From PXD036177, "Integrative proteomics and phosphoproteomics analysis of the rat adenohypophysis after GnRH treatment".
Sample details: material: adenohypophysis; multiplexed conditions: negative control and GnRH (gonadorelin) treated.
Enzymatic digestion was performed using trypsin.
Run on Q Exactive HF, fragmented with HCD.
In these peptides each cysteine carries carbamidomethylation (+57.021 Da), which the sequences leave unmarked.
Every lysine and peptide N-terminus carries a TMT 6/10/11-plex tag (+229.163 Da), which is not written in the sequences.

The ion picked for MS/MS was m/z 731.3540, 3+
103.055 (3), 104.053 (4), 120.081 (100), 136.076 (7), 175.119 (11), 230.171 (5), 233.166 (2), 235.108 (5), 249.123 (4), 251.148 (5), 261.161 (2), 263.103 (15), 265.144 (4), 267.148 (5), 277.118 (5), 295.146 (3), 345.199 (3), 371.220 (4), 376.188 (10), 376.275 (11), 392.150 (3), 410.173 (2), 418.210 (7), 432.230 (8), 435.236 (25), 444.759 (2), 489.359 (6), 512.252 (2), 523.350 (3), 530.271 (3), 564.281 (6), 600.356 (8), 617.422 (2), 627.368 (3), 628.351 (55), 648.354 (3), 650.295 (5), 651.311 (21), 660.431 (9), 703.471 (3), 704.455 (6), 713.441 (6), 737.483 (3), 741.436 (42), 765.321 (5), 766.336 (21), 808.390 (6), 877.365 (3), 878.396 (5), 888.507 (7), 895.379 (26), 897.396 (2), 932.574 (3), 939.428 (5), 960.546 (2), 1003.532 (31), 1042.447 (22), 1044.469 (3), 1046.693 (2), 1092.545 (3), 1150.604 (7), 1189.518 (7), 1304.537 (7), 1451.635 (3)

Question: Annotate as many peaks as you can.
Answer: {"175.119": "y1 +R", "435.236": "y3 +PY", "564.281": "y4 +E", "651.311": "y5 +S", "766.336": "y6 +D", "895.379": "y7 +E", "1042.447": "y8 +F", "1189.518": "y9 +F", "1304.537": "y10 +D", "345.199": "b1 +D", "432.230": "b2 +S", "628.351": "b4 +PV", "741.436": "b5 +L", "888.507": "b6 +F", "1003.532": "b7 +D", "1150.604": "b8 +F", "418.210": "y3-NH3", "877.365": "y7-H2O", "600.356": "a4", "713.441": "a5", "233.166": "int. LF-CO", "235.108": "int. FD-CO", "249.123": "int. FE-CO", "261.161": "int. LF", "263.103": "int. FD", "267.148": "int. FF-CO", "277.118": "int. FE", "295.146": "int. FF", "376.188": "int. LFD", "410.173": "int. FDF", "120.081": "immonium F", "136.076": "immonium Y", "230.171": "intact tag"}

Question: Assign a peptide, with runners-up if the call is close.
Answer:
  DSPVLFDFFEDSEPYR: high

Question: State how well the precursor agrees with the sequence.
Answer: The expected m/z is 731.3510, making the error +4.1 ppm.